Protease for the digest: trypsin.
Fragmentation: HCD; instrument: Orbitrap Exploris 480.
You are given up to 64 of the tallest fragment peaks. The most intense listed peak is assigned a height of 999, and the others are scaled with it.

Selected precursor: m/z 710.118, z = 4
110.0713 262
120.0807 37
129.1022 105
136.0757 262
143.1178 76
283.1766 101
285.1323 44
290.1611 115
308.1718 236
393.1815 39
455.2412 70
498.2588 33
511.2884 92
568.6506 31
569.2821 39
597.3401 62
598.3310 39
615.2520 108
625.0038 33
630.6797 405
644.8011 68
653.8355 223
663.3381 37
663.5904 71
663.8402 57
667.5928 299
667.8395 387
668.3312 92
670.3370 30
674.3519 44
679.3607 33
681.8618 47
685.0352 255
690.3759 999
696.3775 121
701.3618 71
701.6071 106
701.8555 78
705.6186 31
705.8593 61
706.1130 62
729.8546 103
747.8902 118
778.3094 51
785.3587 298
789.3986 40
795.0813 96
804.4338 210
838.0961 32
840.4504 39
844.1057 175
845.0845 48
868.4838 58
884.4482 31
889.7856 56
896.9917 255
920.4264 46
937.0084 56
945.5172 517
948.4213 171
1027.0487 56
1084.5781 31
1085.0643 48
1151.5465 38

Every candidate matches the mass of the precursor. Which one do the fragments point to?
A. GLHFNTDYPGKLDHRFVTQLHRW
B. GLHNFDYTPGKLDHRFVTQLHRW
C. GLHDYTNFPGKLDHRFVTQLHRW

GLHFNTDYPGKLDHRFVTQLHRW, labeled A. For the b and y ions, the match counts are 23 for A, 16 for B and 15 for C.

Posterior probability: 99%
Marked peaks:
H immonium: 110.0713
F immonium: 120.0807
Y immonium: 136.0757
a(2): 143.1178
int(PGK): 283.1766
b(3)-18: 290.1611
b(3): 308.1718
b(7)(2+): 393.1815
b(4): 455.2412
y(3): 498.2588
int(PGKLD): 511.2884
b(5): 569.2821
y(14)(3+): 598.3310
y(15)(3+): 630.6797
b(12)-18(2+): 663.3381
b(12)-18(2+)+i: 663.8402
y(21)(4+): 667.5928
y(21)(4+)+i: 667.8395
b(6): 670.3370
y(10)-17(2+): 681.8618
y(16)(3+): 685.0352
y(10)(2+): 690.3759
prec-18(4+): 705.6186
prec-17(4+): 705.8593
prec-17(4+)+i: 706.1130
b(13)(2+): 729.8546
y(11)(2+): 747.8902
b(7): 785.3587
y(19)(3+): 795.0813
y(12)(2+): 804.4338
y(6): 840.4504
y(20)(3+): 844.1057
y(13)(2+): 868.4838
y(21)(3+): 889.7856
y(14)(2+): 896.9917
a(8): 920.4264
y(15)-17(2+): 937.0084
y(15)(2+): 945.5172
b(8): 948.4213
y(16)(2+): 1027.0487